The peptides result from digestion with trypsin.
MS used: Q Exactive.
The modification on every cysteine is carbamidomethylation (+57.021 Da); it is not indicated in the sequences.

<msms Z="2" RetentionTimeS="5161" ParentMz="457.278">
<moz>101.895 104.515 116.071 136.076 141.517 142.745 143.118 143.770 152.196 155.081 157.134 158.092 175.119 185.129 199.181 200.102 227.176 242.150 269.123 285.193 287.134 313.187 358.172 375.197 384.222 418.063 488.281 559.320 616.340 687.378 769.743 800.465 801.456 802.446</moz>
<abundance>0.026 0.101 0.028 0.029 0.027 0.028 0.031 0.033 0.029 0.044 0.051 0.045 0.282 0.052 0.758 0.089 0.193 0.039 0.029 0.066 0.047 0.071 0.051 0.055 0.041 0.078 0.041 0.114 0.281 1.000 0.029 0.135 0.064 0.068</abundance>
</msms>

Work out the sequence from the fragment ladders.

With a charge of 2+, the precursor at m/z 457.278 amounts to 912.541 Da as a neutral molecule.

Start at 19.018 (water plus a proton) and follow the y series from the C-terminus:
y1 175.119: +156.101 = R
y3 375.197: +200.078 = a gap that may be A + E (this step gives no order)
y4 488.281: +113.084 = L/I
y5 559.320: +71.039 = A
y6 616.340: +57.020 = G
y7 687.378: +71.038 = A
y8 800.465: +113.087 = L/I
What is left from the last y ion to MH+: 113.08 = L/I

Partial sequence: LLAGAL(200.078 Da)R. Read L as L or I.

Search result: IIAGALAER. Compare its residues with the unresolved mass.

200.078 = AE (calculated 200.080)
Its calculated mass is 912.539 Da, and the precursor gives 912.541.

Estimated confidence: confident, 99%
Assigned peaks:
- y1, 175.119
- y3, 375.197
- y4, 488.281
- y5, 559.320
- y6, 616.340
- y7, 687.378
- y8, 800.465
- b2, 227.176
- y1-NH3, 158.092
- y2-NH3, 287.134
- y3-NH3, 358.172
- a2, 199.181
- int IA-CO, 157.134
- int IA, 185.129
- int AGA, 200.102
- int IAG, 242.150
- int IAGA, 313.187